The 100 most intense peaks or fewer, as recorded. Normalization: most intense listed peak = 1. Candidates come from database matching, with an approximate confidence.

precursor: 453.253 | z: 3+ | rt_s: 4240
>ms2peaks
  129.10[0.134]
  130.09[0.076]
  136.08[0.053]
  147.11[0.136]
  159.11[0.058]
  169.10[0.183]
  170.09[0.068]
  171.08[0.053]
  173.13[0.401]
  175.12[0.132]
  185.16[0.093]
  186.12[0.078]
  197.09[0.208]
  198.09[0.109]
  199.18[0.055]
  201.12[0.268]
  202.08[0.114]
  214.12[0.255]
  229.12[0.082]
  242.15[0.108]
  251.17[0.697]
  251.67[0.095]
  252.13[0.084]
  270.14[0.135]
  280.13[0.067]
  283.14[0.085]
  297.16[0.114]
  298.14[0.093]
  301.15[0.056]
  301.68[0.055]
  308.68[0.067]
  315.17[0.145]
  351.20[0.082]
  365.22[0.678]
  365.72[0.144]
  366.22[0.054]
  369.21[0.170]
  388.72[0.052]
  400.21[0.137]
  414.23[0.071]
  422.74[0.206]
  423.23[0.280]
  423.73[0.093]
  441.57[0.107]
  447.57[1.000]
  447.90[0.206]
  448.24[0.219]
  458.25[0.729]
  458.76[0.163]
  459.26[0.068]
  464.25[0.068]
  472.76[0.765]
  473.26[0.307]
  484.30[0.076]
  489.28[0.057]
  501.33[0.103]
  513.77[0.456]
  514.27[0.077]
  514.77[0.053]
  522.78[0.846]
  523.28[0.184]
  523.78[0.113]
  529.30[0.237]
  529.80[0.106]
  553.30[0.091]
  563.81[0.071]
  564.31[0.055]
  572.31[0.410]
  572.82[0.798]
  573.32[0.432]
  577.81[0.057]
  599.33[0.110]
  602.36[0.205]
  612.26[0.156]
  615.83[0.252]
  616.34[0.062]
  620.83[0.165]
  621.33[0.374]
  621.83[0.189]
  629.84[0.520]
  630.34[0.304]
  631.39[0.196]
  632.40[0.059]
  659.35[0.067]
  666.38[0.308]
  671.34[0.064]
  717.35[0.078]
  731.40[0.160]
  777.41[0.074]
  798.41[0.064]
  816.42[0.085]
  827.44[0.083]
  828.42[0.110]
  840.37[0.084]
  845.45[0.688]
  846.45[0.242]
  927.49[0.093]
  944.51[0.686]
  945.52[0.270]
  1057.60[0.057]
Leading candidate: VNSIVNELRGEK (99%)
Mods: none
Elemental formula: C57H100N18O20
Observed mass: 1356.737 Da
Identified fragments: 129.10: y1-H2O | 130.09: y1-NH3 | 147.11: y1 | 173.13: internal SI-CO | 186.12: a2 | 197.09: b2-NH3 | 201.12: internal SI | 202.08: internal NS | 214.12: b2 | 283.14: b3-H2O | 301.15: b3 | 301.68: y5 2+ | 315.17: y3-H2O | 423.23: y7 2+ | 423.73: y7 2+ isotope | 464.25: y8-NH3 2+ | 472.76: y8 2+ | 473.26: y8 2+ isotope | 489.28: y4 | 529.30: y9 2+ | 529.80: y9 2+ isotope | 563.81: y10-H2O 2+ | 564.31: y10-H2O 2+ isotope | 572.82: y10 2+ | 573.32: y10 2+ isotope | 602.36: y5 | 620.83: y11-H2O 2+ | 621.33: y11-NH3 2+ | 621.83: y11-NH3 2+ isotope | 629.84: y11 2+ | 630.34: y11 2+ isotope | 731.40: y6 | 827.44: y7-H2O | 828.42: y7-NH3 | 845.45: y7 | 846.45: y7 isotope | 927.49: y8-NH3 | 944.51: y8 | 945.52: y8 isotope | 1057.60: y9

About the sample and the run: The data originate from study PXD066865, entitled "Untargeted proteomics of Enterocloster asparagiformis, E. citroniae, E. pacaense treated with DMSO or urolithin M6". Sample details: material: cell lysate; treatment: vehicle (DMSO); time: 4 h. Protease used: trypsin. Analysis was carried out on Orbitrap Fusion.